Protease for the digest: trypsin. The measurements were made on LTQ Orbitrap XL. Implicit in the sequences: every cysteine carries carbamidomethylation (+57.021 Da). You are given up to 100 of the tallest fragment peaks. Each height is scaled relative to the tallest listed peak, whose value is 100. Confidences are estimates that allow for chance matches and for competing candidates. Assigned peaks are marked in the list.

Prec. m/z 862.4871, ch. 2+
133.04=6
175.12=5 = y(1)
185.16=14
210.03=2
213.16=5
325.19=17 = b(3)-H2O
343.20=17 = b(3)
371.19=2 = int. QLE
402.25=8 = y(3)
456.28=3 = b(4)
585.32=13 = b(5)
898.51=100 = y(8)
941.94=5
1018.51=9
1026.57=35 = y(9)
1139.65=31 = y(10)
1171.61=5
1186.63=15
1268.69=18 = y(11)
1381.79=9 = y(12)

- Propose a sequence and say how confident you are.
  LTQLELQPTQAVVQR, 0.99

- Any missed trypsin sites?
  No site was missed.

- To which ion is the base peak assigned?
  The ion observed at m/z 898.51 is y(8). It represents the last 8 residues (PTQAVVQR), charge 1+.

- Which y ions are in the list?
  y1, y3, y8, y9, y10, y11 and y12.

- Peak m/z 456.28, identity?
  The identity of the m/z 456.28 peak is b(4): the first 4 residues (LTQL), charge 1+.